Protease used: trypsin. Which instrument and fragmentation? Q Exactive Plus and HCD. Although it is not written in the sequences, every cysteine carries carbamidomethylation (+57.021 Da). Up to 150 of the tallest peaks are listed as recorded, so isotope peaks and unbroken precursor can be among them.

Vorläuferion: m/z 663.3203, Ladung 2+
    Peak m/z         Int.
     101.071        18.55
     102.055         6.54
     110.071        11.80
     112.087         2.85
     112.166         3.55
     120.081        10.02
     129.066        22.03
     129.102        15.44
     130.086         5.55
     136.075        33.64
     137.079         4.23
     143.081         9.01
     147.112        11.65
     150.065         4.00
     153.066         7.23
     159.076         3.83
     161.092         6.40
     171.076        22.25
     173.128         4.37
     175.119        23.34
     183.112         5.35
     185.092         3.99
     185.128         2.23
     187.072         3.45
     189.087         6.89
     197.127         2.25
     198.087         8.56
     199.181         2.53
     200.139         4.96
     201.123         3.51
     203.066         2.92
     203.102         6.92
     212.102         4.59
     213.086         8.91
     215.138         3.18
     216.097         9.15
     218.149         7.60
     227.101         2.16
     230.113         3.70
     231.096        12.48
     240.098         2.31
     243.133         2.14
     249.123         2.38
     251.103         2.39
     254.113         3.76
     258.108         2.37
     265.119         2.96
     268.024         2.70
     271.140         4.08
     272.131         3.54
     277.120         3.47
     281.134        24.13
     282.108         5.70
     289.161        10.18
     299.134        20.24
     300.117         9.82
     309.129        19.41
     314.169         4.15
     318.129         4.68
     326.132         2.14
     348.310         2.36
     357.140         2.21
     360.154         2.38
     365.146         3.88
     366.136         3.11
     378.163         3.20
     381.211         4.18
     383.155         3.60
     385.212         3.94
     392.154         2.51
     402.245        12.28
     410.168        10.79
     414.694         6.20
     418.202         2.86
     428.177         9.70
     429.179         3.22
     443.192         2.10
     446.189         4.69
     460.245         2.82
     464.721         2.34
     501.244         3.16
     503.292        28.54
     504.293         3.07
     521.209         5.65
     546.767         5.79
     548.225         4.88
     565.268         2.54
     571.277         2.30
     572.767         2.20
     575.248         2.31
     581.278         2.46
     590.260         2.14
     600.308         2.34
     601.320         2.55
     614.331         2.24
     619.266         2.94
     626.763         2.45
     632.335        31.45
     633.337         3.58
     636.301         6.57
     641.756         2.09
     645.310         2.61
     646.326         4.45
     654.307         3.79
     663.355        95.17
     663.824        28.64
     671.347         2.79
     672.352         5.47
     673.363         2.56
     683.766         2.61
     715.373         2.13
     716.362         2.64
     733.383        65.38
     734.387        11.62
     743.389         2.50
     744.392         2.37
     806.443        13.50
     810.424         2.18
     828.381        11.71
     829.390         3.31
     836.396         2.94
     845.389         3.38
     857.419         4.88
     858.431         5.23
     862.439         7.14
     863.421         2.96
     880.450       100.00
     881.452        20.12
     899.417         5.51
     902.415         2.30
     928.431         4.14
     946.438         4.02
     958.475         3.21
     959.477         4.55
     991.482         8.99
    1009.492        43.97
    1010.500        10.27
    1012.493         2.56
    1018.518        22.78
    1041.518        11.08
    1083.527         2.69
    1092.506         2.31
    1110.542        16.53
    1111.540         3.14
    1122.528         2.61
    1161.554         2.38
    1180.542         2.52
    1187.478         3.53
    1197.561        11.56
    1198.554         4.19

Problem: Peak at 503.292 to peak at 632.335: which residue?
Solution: The difference is 129.043, which corresponds to glutamate (E), residue mass 129.043.

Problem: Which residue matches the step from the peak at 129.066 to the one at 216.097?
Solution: A difference of 87.031 is observed; it matches serine (S), residue mass 87.032.

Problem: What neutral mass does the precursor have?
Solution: 1324.626 Da, calculated as (m/z − 1.00728) × 2.

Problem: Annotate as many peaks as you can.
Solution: {"101.07": "a2", "102.06": "immonium E", "112.09": "immonium R-NH3", "120.08": "immonium F", "129.07": "b2", "159.08": "internal AS", "161.09": "internal ST-CO", "171.08": "internal ST-H2O", "175.12": "y1", "189.09": "internal ST", "197.13": "internal TL-H2O", "198.09": "b3-H2O", "203.10": "internal TE-CO", "213.09": "internal TE-H2O", "215.14": "internal TL", "216.10": "b3", "231.10": "internal TE", "249.12": "internal FT", "277.12": "internal EF", "289.16": "y2", "299.13": "b4-H2O", "300.12": "internal STE-H2O", "318.13": "internal STE", "360.15": "internal TEF-H2O", "378.16": "internal TEF", "402.25": "y3", "428.18": "b5-H2O", "429.18": "b5-H2O 13C", "446.19": "b5", "503.29": "y4", "504.29": "y4 13C", "546.77": "y9-H2O(2+)", "575.25": "b6-H2O", "632.34": "y5", "633.34": "y5 13C", "654.31": "precursor-H2O(2+)", "715.37": "y6-H2O", "716.36": "y6-NH3", "733.38": "y6", "734.39": "y6 13C", "862.44": "y7-H2O", "863.42": "y7-NH3", "880.45": "y7", "881.45": "y7 13C", "991.48": "y8-H2O", "1009.49": "y8", "1010.50": "y8 13C", "1110.54": "y9", "1111.54": "y9 13C", "1180.54": "y10-NH3", "1197.56": "y10", "1198.55": "y10 13C"}

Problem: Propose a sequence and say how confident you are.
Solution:
1) GASTEFTETLNR [0.99]

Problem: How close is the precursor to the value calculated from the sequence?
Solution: A theoretical m/z of 663.3202 puts the error at +0.1 ppm.

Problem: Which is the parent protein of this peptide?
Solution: Mediator complex subunit 23 (AXG93_2839s1070, A0A176VF58), residues 843 to 854 (shared; other genes: 1).